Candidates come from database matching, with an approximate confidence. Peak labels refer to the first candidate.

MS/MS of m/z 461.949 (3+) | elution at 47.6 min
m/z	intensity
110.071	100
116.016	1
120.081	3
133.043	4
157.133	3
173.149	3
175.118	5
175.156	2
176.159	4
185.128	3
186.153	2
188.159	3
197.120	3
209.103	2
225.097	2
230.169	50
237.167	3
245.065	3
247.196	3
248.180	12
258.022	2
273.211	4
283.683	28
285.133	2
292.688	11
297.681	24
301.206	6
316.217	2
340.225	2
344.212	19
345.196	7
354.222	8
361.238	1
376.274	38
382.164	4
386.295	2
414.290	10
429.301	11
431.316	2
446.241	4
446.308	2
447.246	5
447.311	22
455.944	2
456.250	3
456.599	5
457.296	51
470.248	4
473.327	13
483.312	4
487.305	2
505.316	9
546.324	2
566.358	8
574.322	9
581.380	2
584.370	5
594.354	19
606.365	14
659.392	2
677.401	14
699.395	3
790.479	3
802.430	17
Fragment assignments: 376.274 = y1 +K[TMT6plex], 505.316 = y2 +E, 606.365 = y3 +T, 677.401 = y4 +A, 790.479 = y5 +L, 344.212 = b1 +[TMT6plex]-N, 457.296 = b2 +L, 594.354 = b3 +H, 297.681 = b3^2, 354.222 = b4^2 +L, 487.305 = y2-H2O, 659.392 = y4-H2O, 316.217 = a1, 429.301 = a2, 566.358 = a3, 455.944 = parent-H2O^3, 157.133 = int. LA-CO, 185.128 = int. LA, 110.071 = H immonium, 230.169 = tag ion
Likeliest peptide: [TMT6plex]-NLHLATEK[TMT6plex], probability 99%
Modified residues: a TMT 6/10/11-plex tag on the N-terminus and a TMT 6/10/11-plex tag on K8
Chemical formula: C56[13C]8H108N14[15N]2O17
Monoisotopic mass: 1382.8287 Da
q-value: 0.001
Species: Mus musculus
Residues the ladder does not order: none

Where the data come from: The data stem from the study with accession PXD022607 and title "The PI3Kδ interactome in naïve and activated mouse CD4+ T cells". Sample: Mus musculus. Sample conditions: material: CD4+ T cell blasts; extract: streptavidin affinity purification; mixed: p110δ-AviTag vs control pull-down, unstimulated vs TCR-stimulated. For digestion, trypsin was used. Acquisition: HCD on Q Exactive Plus.